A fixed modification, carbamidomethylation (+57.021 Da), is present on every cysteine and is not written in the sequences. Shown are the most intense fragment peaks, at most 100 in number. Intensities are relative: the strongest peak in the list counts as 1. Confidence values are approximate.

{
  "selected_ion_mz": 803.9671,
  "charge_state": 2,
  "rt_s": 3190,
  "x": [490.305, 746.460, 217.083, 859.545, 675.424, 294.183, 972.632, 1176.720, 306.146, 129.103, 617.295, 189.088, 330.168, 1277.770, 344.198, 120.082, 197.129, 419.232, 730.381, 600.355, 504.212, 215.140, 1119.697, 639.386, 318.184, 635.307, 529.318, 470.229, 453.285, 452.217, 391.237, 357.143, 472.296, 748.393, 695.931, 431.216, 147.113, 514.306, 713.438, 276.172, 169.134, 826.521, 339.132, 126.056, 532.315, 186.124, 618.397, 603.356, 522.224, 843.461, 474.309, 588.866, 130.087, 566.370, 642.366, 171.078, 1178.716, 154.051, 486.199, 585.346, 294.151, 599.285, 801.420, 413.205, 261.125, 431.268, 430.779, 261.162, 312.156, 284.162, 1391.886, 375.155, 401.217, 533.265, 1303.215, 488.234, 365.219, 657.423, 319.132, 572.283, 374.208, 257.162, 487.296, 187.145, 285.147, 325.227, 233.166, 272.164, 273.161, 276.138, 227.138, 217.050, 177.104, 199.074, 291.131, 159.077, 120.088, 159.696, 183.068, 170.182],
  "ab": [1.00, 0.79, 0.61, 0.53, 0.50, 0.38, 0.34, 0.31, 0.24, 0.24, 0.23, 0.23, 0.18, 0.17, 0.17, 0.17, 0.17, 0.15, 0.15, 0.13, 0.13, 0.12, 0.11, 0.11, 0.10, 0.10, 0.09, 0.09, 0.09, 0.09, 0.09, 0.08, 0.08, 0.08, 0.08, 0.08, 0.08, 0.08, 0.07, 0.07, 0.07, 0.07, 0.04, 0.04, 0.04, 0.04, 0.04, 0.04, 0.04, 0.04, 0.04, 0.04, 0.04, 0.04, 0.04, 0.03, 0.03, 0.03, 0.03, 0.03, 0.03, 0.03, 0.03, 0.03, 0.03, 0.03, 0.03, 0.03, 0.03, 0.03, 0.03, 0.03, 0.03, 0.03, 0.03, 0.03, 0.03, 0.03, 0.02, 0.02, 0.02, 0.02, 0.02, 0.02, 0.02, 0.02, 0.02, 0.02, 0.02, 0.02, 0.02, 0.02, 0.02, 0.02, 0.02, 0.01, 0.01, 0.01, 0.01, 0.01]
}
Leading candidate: SEITGFLLAGKPVFK, confident
Intensity explained: 80% | Cleavages seen: 12 of 14 | From protein: Secretoglobin family 1D member 1 (SCGB1D1, O95968) | Neutral mass: 1605.920 Da | Residues the ladder does not order: S1-E2, P12-V13
Fragment annotation:
120.082 immonium F
129.103 y1-H2O
130.087 y1-NH3
147.113 y1
159.077 internal TG
169.134 internal PV-CO
186.124 internal GK
187.145 internal IT-CO
189.088 a2
197.129 internal PV
199.074 b2-H2O
215.140 internal IT
217.083 b2
233.166 internal FL-CO
257.162 internal AGK
261.162 internal FL
272.164 internal ITG
276.172 y2-H2O
294.183 y2
306.146 internal TGF
312.156 b3-H2O
318.184 internal GFL
325.227 internal KPV
330.168 b3
344.198 internal PVF
365.219 y7-NH3 2+
413.205 b4-H2O
419.232 internal ITGF
431.216 b4
431.268 internal GFLL
470.229 b5-H2O
472.296 y4-H2O
488.234 b5
490.305 y4
588.866 y11 2+
617.295 b6-H2O
618.397 y5
635.307 b6
639.386 y12 2+
675.424 y6
695.931 y13 2+
730.381 b7-H2O
746.460 y7
748.393 b7
843.461 b8-H2O
859.545 y8
972.632 y9
1119.697 y10
1176.720 y11
1277.770 y12

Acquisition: organism=Homo sapiens. The peptide ions were fragmented by HCD.